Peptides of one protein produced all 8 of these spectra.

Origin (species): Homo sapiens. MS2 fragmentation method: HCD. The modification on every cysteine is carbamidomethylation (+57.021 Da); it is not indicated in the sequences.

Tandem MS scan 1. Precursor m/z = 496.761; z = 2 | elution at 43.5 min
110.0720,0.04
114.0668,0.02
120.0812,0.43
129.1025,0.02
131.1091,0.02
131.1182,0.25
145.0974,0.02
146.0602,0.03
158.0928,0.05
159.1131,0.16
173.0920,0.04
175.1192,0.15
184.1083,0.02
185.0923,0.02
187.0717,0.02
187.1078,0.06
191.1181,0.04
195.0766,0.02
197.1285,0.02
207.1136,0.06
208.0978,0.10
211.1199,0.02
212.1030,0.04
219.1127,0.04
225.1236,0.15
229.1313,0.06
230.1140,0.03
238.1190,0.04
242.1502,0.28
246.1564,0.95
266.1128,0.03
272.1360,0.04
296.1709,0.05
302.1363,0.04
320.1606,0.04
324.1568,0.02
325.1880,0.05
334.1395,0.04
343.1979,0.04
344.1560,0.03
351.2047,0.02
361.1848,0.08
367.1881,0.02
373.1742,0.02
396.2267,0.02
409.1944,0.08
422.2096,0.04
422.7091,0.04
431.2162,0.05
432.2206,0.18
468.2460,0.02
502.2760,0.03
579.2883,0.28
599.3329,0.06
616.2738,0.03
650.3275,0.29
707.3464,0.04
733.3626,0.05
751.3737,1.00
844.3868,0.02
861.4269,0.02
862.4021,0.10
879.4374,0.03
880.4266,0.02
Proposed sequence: LQTAFADAR [99%]
Annotation:
110.0720,0.04 = ?
114.0668,0.02 = ?
120.0812,0.43 = F immonium
129.1025,0.02 = ?
131.1091,0.02 = ?
131.1182,0.25 = ?
145.0974,0.02 = TA-CO internal
146.0602,0.03 = ?
158.0928,0.05 = y1-NH3
159.1131,0.16 = ?
173.0920,0.04 = TA internal
175.1192,0.15 = y1
184.1083,0.02 = ?
185.0923,0.02 = ?
187.0717,0.02 = AD internal
187.1078,0.06 = ?
191.1181,0.04 = AF-CO internal
195.0766,0.02 = ?
197.1285,0.02 = ?
207.1136,0.06 = ?
208.0978,0.10 = y4-NH3^2
211.1199,0.02 = ?
212.1030,0.04 = QT-H2O internal
219.1127,0.04 = AF internal
225.1236,0.15 = b2-NH3
229.1313,0.06 = y2-NH3
230.1140,0.03 = QT internal
238.1190,0.04 = ?
242.1502,0.28 = b2
246.1564,0.95 = y2
266.1128,0.03 = ?
272.1360,0.04 = ?
296.1709,0.05 = ?
302.1363,0.04 = ?
320.1606,0.04 = TAF internal
324.1568,0.02 = ?
325.1880,0.05 = b3-H2O
334.1395,0.04 = FAD internal
343.1979,0.04 = b3
344.1560,0.03 = y3-NH3
351.2047,0.02 = ?
361.1848,0.08 = y3
367.1881,0.02 = y7-H2O^2
373.1742,0.02 = ?
396.2267,0.02 = b4-H2O
409.1944,0.08 = ?
422.2096,0.04 = ?
422.7091,0.04 = ?
431.2162,0.05 = y8-H2O^2
432.2206,0.18 = y4
468.2460,0.02 = ?
502.2760,0.03 = ?
579.2883,0.28 = y5
599.3329,0.06 = ?
616.2738,0.03 = ?
650.3275,0.29 = y6
707.3464,0.04 = ?
733.3626,0.05 = y7-H2O
751.3737,1.00 = y7
844.3868,0.02 = ?
861.4269,0.02 = y8-H2O
862.4021,0.10 = y8-NH3
879.4374,0.03 = y8
880.4266,0.02 = ?

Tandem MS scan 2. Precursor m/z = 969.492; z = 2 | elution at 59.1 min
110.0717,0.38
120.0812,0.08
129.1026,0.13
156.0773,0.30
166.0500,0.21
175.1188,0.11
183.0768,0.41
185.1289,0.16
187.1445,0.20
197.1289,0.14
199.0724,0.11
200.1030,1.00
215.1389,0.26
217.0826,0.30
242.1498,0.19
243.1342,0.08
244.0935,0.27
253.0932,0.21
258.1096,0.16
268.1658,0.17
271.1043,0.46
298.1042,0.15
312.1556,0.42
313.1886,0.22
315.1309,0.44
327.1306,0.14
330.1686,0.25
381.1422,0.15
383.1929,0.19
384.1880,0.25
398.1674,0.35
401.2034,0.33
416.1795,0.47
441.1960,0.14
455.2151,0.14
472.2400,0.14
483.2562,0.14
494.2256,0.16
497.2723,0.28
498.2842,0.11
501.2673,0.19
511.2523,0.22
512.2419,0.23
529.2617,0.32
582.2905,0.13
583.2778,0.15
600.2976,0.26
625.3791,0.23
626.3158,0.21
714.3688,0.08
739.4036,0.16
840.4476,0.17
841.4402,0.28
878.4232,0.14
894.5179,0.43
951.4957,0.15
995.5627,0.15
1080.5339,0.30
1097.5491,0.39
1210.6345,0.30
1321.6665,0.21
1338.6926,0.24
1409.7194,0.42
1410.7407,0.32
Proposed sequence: AQDTLAQLQETLELIDH [99%]
Annotation:
110.0717,0.38 = H immonium
120.0812,0.08 = ?
129.1026,0.13 = ?
156.0773,0.30 = y1
166.0500,0.21 = ?
175.1188,0.11 = ?
183.0768,0.41 = b2-NH3
185.1289,0.16 = LA internal
187.1445,0.20 = TL-CO internal
197.1289,0.14 = TL-H2O internal
199.0724,0.11 = DT-H2O internal
200.1030,1.00 = b2
215.1389,0.26 = TL internal
217.0826,0.30 = DT internal
242.1498,0.19 = QL internal
243.1342,0.08 = LE internal
244.0935,0.27 = QD internal
253.0932,0.21 = y2-H2O
258.1096,0.16 = QE internal
268.1658,0.17 = ?
271.1043,0.46 = y2
298.1042,0.15 = b3-NH3
312.1556,0.42 = DTL-H2O internal
313.1886,0.22 = LAQ internal
315.1309,0.44 = b3
327.1306,0.14 = ?
330.1686,0.25 = DTL internal
381.1422,0.15 = ?
383.1929,0.19 = ?
384.1880,0.25 = y3
398.1674,0.35 = b4-H2O
401.2034,0.33 = DTLA internal
416.1795,0.47 = b4
441.1960,0.14 = ?
455.2151,0.14 = ?
472.2400,0.14 = LQET internal
483.2562,0.14 = ?
494.2256,0.16 = ?
497.2723,0.28 = y4
498.2842,0.11 = ?
501.2673,0.19 = a5
511.2523,0.22 = b5-H2O
512.2419,0.23 = ?
529.2617,0.32 = b5
582.2905,0.13 = b6-H2O
583.2778,0.15 = b6-NH3
600.2976,0.26 = b6
625.3791,0.23 = ?
626.3158,0.21 = y5
714.3688,0.08 = ?
739.4036,0.16 = y6
840.4476,0.17 = y7
841.4402,0.28 = b8
878.4232,0.14 = ?
894.5179,0.43 = ?
951.4957,0.15 = b9-H2O
995.5627,0.15 = ?
1080.5339,0.30 = b10-H2O
1097.5491,0.39 = y9
1210.6345,0.30 = y10
1321.6665,0.21 = y11-NH3
1338.6926,0.24 = y11
1409.7194,0.42 = y12
1410.7407,0.32 = ?

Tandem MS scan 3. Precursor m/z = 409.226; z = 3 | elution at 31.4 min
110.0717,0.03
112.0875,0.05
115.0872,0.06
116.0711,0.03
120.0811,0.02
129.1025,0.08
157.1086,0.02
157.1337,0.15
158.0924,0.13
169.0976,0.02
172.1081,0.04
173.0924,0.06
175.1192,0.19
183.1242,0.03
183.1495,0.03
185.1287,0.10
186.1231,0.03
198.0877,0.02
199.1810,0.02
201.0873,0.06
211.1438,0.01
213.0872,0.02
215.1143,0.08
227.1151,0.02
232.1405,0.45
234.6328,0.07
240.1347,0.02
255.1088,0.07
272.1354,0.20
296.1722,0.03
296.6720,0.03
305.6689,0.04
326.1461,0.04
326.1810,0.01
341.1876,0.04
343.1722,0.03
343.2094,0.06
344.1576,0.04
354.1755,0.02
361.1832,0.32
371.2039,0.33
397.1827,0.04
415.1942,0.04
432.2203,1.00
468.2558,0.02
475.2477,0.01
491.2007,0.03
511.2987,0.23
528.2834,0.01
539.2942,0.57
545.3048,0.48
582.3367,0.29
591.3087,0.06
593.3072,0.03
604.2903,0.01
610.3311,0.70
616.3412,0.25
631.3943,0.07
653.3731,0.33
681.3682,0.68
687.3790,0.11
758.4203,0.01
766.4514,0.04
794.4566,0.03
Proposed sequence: RDVPAAALAEGR [99%]
Annotation:
110.0717,0.03 = ?
112.0875,0.05 = R-NH3 immonium
115.0872,0.06 = ?
116.0711,0.03 = ?
120.0811,0.02 = ?
129.1025,0.08 = ?
157.1086,0.02 = y1-H2O
157.1337,0.15 = AL-CO internal
158.0924,0.13 = y1-NH3
169.0976,0.02 = PA internal
172.1081,0.04 = ?
173.0924,0.06 = AE-CO internal
175.1192,0.19 = y1
183.1242,0.03 = ?
183.1495,0.03 = ?
185.1287,0.10 = AL internal
186.1231,0.03 = ?
198.0877,0.02 = ?
199.1810,0.02 = ?
201.0873,0.06 = AE internal
211.1438,0.01 = ?
213.0872,0.02 = ?
215.1143,0.08 = y2-NH3
227.1151,0.02 = ?
232.1405,0.45 = y2
234.6328,0.07 = b4^2
240.1347,0.02 = PAA internal
255.1088,0.07 = b2-NH3
272.1354,0.20 = b2
296.1722,0.03 = ?
296.6720,0.03 = ?
305.6689,0.04 = b6^2
326.1461,0.04 = ?
326.1810,0.01 = ?
341.1876,0.04 = b7^2
343.1722,0.03 = y3-H2O
343.2094,0.06 = a3
344.1576,0.04 = y3-NH3
354.1755,0.02 = b3-NH3
361.1832,0.32 = y3
371.2039,0.33 = b3
397.1827,0.04 = ?
415.1942,0.04 = y4-NH3
432.2203,1.00 = y4
468.2558,0.02 = b4
475.2477,0.01 = ?
491.2007,0.03 = ?
511.2987,0.23 = a5
528.2834,0.01 = y5-NH3
539.2942,0.57 = b5
545.3048,0.48 = y5
582.3367,0.29 = a6
591.3087,0.06 = ?
593.3072,0.03 = b6-NH3
604.2903,0.01 = ?
610.3311,0.70 = b6
616.3412,0.25 = y6
631.3943,0.07 = ?
653.3731,0.33 = a7
681.3682,0.68 = b7
687.3790,0.11 = y7
758.4203,0.01 = y8
766.4514,0.04 = ?
794.4566,0.03 = b8

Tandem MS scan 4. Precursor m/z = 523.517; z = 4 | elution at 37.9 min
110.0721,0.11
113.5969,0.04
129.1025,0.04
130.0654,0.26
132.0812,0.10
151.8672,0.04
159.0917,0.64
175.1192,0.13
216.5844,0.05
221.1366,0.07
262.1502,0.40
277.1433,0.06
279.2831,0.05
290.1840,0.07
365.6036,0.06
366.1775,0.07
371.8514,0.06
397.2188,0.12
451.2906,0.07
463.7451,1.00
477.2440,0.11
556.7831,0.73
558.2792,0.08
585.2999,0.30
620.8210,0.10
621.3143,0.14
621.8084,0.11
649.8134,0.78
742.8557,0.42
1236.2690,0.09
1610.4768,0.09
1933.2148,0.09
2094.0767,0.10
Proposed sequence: KVHELWGEWGQRPPESR [99%]
Annotation:
110.0721,0.11 = H immonium
113.5969,0.04 = ?
129.1025,0.04 = ?
130.0654,0.26 = ?
132.0812,0.10 = ?
151.8672,0.04 = ?
159.0917,0.64 = W immonium
175.1192,0.13 = y1
216.5844,0.05 = ?
221.1366,0.07 = ?
262.1502,0.40 = y2
277.1433,0.06 = ?
279.2831,0.05 = ?
290.1840,0.07 = ?
365.6036,0.06 = ?
366.1775,0.07 = VHE internal
371.8514,0.06 = ?
397.2188,0.12 = b6^2
451.2906,0.07 = ?
463.7451,1.00 = y8^2
477.2440,0.11 = b4-NH3
556.7831,0.73 = y9^2
558.2792,0.08 = ?
585.2999,0.30 = y5
620.8210,0.10 = ?
621.3143,0.14 = ?
621.8084,0.11 = ?
649.8134,0.78 = y11^2
742.8557,0.42 = y12^2
1236.2690,0.09 = ?
1610.4768,0.09 = ?
1933.2148,0.09 = ?
2094.0767,0.10 = ?

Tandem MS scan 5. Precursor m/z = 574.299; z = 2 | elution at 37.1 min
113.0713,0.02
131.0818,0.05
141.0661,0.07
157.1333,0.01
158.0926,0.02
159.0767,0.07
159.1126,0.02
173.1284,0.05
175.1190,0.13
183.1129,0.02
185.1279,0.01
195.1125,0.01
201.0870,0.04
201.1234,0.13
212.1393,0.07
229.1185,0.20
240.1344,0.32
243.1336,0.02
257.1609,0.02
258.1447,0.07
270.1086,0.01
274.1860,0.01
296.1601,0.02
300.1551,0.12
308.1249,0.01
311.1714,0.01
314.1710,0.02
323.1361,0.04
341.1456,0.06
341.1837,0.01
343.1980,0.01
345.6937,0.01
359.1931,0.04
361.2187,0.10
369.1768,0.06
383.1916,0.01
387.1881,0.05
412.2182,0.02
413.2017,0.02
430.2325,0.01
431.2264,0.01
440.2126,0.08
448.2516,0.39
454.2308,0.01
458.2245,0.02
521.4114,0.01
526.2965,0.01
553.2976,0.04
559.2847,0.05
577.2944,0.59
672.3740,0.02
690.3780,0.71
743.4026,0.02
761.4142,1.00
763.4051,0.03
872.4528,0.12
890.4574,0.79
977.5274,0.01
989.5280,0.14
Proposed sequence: GTVEALESSVR [99%]
Annotation:
113.0713,0.02 = ?
131.0818,0.05 = a2
141.0661,0.07 = b2-H2O
157.1333,0.01 = AL-CO internal
158.0926,0.02 = y1-NH3
159.0767,0.07 = b2
159.1126,0.02 = ?
173.1284,0.05 = TV-CO internal
175.1190,0.13 = y1
183.1129,0.02 = TV-H2O internal
185.1279,0.01 = AL internal
195.1125,0.01 = ?
201.0870,0.04 = EA internal
201.1234,0.13 = TV internal
212.1393,0.07 = ?
229.1185,0.20 = VE internal
240.1344,0.32 = b3-H2O
243.1336,0.02 = LE internal
257.1609,0.02 = y2-NH3
258.1447,0.07 = b3
270.1086,0.01 = ?
274.1860,0.01 = y2
296.1601,0.02 = EAL-H2O internal
300.1551,0.12 = VEA internal
308.1249,0.01 = ?
311.1714,0.01 = ?
314.1710,0.02 = EAL internal
323.1361,0.04 = ?
341.1456,0.06 = ?
341.1837,0.01 = ?
343.1980,0.01 = ?
345.6937,0.01 = y6^2
359.1931,0.04 = a4
361.2187,0.10 = y3
369.1768,0.06 = b4-H2O
383.1916,0.01 = ?
387.1881,0.05 = b4
412.2182,0.02 = ?
413.2017,0.02 = ?
430.2325,0.01 = a5
431.2264,0.01 = y4-NH3
440.2126,0.08 = b5-H2O
448.2516,0.39 = y4
454.2308,0.01 = ?
458.2245,0.02 = b5
521.4114,0.01 = ?
526.2965,0.01 = ?
553.2976,0.04 = b6-H2O
559.2847,0.05 = y5-H2O
577.2944,0.59 = y5
672.3740,0.02 = y6-H2O
690.3780,0.71 = y6
743.4026,0.02 = y7-H2O
761.4142,1.00 = y7
763.4051,0.03 = ?
872.4528,0.12 = y8-H2O
890.4574,0.79 = y8
977.5274,0.01 = ?
989.5280,0.14 = y9

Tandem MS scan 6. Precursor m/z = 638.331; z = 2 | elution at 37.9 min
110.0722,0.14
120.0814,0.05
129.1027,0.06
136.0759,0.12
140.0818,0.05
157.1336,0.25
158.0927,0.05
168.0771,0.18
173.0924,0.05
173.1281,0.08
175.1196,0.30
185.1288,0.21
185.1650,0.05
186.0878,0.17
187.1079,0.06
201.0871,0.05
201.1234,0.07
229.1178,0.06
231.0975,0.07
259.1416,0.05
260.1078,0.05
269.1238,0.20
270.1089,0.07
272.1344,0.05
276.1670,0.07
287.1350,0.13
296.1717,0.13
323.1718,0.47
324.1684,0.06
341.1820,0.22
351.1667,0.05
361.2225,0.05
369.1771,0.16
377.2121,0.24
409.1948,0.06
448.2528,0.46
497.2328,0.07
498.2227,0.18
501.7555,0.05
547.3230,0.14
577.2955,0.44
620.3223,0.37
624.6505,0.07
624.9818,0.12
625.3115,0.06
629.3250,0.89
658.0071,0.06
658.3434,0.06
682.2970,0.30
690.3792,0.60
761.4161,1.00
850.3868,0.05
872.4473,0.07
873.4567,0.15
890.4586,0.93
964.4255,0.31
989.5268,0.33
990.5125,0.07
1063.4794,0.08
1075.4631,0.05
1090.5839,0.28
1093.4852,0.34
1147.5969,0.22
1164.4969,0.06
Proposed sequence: QGTVEALESSVR [99%]
Annotation:
110.0722,0.14 = ?
120.0814,0.05 = ?
129.1027,0.06 = ?
136.0759,0.12 = ?
140.0818,0.05 = ?
157.1336,0.25 = AL-CO internal
158.0927,0.05 = a2
168.0771,0.18 = b2-H2O
173.0924,0.05 = EA-CO internal
173.1281,0.08 = TV-CO internal
175.1196,0.30 = y1
185.1288,0.21 = AL internal
185.1650,0.05 = ?
186.0878,0.17 = b2
187.1079,0.06 = SV internal
201.0871,0.05 = EA internal
201.1234,0.07 = TV internal
229.1178,0.06 = VE internal
231.0975,0.07 = ?
259.1416,0.05 = a3
260.1078,0.05 = ?
269.1238,0.20 = b3-H2O
270.1089,0.07 = b3-NH3
272.1344,0.05 = ?
276.1670,0.07 = ?
287.1350,0.13 = b3
296.1717,0.13 = ?
323.1718,0.47 = ?
324.1684,0.06 = ?
341.1820,0.22 = ?
351.1667,0.05 = ?
361.2225,0.05 = y3
369.1771,0.16 = b4-NH3
377.2121,0.24 = ?
409.1948,0.06 = ?
448.2528,0.46 = y4
497.2328,0.07 = b5-H2O
498.2227,0.18 = b5-NH3
501.7555,0.05 = ?
547.3230,0.14 = ?
577.2955,0.44 = y5
620.3223,0.37 = ?
624.6505,0.07 = ?
624.9818,0.12 = ?
625.3115,0.06 = ?
629.3250,0.89 = prec-H2O^2
658.0071,0.06 = ?
658.3434,0.06 = ?
682.2970,0.30 = ?
690.3792,0.60 = y6
761.4161,1.00 = y7
850.3868,0.05 = ?
872.4473,0.07 = y8-H2O
873.4567,0.15 = ?
890.4586,0.93 = y8
964.4255,0.31 = ?
989.5268,0.33 = y9
990.5125,0.07 = ?
1063.4794,0.08 = ?
1075.4631,0.05 = ?
1090.5839,0.28 = y10
1093.4852,0.34 = ?
1147.5969,0.22 = y11
1164.4969,0.06 = ?

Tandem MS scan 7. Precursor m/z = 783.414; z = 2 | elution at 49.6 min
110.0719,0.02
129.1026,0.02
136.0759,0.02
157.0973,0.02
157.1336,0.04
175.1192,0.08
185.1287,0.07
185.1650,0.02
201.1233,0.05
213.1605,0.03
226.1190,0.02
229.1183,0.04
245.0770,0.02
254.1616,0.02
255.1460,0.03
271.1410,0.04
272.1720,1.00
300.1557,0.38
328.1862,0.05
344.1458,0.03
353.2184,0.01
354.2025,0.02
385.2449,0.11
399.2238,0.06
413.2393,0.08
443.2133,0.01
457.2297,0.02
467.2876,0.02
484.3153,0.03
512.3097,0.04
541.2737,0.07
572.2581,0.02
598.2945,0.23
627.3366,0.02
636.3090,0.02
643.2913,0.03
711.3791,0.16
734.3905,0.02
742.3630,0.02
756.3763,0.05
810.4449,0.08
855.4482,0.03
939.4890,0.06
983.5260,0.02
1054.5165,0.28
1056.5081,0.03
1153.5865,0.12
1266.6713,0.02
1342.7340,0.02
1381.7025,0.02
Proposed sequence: LADLVDEVIGGPDPR [99%]
Annotation:
110.0719,0.02 = ?
129.1026,0.02 = ?
136.0759,0.02 = ?
157.0973,0.02 = ?
157.1336,0.04 = a2
175.1192,0.08 = y1
185.1287,0.07 = b2
185.1650,0.02 = LV-CO internal
201.1233,0.05 = DL-CO internal
213.1605,0.03 = LV internal
226.1190,0.02 = ?
229.1183,0.04 = DL internal
245.0770,0.02 = DE internal
254.1616,0.02 = y2-H2O
255.1460,0.03 = y2-NH3
271.1410,0.04 = ?
272.1720,1.00 = y2
300.1557,0.38 = b3
328.1862,0.05 = DLV internal
344.1458,0.03 = VDE internal
353.2184,0.01 = ?
354.2025,0.02 = ?
385.2449,0.11 = a4
399.2238,0.06 = ADLV internal
413.2393,0.08 = b4
443.2133,0.01 = DLVD internal
457.2297,0.02 = LVDE internal
467.2876,0.02 = ?
484.3153,0.03 = a5
512.3097,0.04 = b5
541.2737,0.07 = y5
572.2581,0.02 = ?
598.2945,0.23 = y6
627.3366,0.02 = b6
636.3090,0.02 = ?
643.2913,0.03 = ?
711.3791,0.16 = y7
734.3905,0.02 = ?
742.3630,0.02 = ?
756.3763,0.05 = b7
810.4449,0.08 = y8
855.4482,0.03 = b8
939.4890,0.06 = y9
983.5260,0.02 = ?
1054.5165,0.28 = y10
1056.5081,0.03 = ?
1153.5865,0.12 = y11
1266.6713,0.02 = y12
1342.7340,0.02 = ?
1381.7025,0.02 = y13

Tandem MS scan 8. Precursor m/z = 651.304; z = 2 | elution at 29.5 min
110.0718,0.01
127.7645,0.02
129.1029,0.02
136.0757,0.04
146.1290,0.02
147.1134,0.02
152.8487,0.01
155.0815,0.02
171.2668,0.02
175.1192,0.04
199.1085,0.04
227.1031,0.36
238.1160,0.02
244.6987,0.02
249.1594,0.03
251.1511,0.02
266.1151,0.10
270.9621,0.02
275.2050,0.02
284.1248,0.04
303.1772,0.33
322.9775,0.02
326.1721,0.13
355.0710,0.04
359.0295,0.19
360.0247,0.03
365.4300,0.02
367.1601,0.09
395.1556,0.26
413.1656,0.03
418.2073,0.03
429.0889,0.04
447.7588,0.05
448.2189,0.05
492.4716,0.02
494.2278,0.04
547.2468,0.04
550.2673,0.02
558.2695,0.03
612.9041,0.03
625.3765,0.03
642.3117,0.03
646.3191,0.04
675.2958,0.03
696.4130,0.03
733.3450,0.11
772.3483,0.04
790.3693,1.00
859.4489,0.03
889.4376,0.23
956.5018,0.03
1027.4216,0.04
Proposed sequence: EGPEVGSVEDQR [99%]
Annotation:
110.0718,0.01 = ?
127.7645,0.02 = ?
129.1029,0.02 = ?
136.0757,0.04 = ?
146.1290,0.02 = ?
147.1134,0.02 = ?
152.8487,0.01 = ?
155.0815,0.02 = GP internal
171.2668,0.02 = ?
175.1192,0.04 = y1
199.1085,0.04 = PE-CO internal
227.1031,0.36 = PE internal
238.1160,0.02 = ?
244.6987,0.02 = ?
249.1594,0.03 = ?
251.1511,0.02 = ?
266.1151,0.10 = b3-H2O
270.9621,0.02 = ?
275.2050,0.02 = ?
284.1248,0.04 = b3
303.1772,0.33 = y2
322.9775,0.02 = ?
326.1721,0.13 = PEV internal
355.0710,0.04 = ?
359.0295,0.19 = ?
360.0247,0.03 = ?
365.4300,0.02 = ?
367.1601,0.09 = ?
395.1556,0.26 = b4-H2O
413.1656,0.03 = b4
418.2073,0.03 = y3
429.0889,0.04 = ?
447.7588,0.05 = ?
448.2189,0.05 = ?
492.4716,0.02 = ?
494.2278,0.04 = b5-H2O
547.2468,0.04 = y4
550.2673,0.02 = ?
558.2695,0.03 = y10^2
612.9041,0.03 = ?
625.3765,0.03 = ?
642.3117,0.03 = ?
646.3191,0.04 = y5
675.2958,0.03 = ?
696.4130,0.03 = ?
733.3450,0.11 = y6
772.3483,0.04 = ?
790.3693,1.00 = y7
859.4489,0.03 = ?
889.4376,0.23 = y8
956.5018,0.03 = ?
1027.4216,0.04 = ?

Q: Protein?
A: Perilipin-5 (PLIN5, Q00G26).

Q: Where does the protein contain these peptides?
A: EGPEVGSVEDQR (181-192), AQDTLAQLQETLELIDH (227-243), KVHELWGEWGQRPPESR (258-274), QGTVEALESSVR (295-306), GTVEALESSVR (296-306), LQTAFADAR (326-334), RDVPAAALAEGR (337-348), LADLVDEVIGGPDPR (392-406).

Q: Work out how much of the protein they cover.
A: Coverage = 94/463 residues = 20%.